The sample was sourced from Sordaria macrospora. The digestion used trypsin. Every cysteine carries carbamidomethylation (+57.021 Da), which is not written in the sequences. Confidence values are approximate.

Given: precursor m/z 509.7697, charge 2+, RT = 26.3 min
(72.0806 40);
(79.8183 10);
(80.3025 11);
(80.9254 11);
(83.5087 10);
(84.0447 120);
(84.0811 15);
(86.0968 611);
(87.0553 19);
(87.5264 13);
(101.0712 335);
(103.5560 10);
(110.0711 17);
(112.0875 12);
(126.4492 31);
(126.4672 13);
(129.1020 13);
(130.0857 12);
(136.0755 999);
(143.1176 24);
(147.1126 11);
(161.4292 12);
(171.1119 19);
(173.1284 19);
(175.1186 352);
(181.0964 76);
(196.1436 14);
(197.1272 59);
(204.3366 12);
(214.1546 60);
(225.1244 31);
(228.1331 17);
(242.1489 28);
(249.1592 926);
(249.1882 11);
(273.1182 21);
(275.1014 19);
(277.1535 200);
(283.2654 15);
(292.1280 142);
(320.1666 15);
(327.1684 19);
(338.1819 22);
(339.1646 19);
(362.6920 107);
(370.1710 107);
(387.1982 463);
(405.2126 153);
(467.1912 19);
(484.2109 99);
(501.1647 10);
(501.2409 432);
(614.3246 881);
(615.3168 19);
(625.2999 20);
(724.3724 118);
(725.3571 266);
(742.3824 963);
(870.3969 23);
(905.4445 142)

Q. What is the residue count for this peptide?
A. Peptide length = 8 residues.

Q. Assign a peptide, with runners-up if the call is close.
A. LYQLNPDR [0.99]

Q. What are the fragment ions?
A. imm Q-17 (84.04); imm L/I (86.10); imm N (87.06); imm Q (101.07); imm R-17 (112.09); imm Y (136.08); y1 (175.12); int(QL-28) (214.15); int(LN) (228.13); int(QL) (242.15); a2 (249.16); y2-17 (273.12); b2 (277.15); int(YQ) (292.13); y6-18(2+) (362.69); y3-17 (370.17); y3 (387.20); b3 (405.21); y4-17 (484.21); y4 (501.24); y5 (614.32); b5-17 (615.32); y6-18 (724.37); y6-17 (725.36); y6 (742.38); y7 (905.44)

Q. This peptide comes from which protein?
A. Eukaryotic translation initiation factor 3 subunit K (SMACR_06053, A0A8S8ZHC4), residues 55 to 62.

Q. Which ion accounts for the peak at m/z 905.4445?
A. The annotation at m/z 905.4445 is y7, which stands for the last 7 residues (YQLNPDR), charge 1+.

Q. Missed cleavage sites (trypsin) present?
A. There are none.

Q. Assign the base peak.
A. Identity of m/z 136.0755: imm Y - the immonium ion of tyrosine.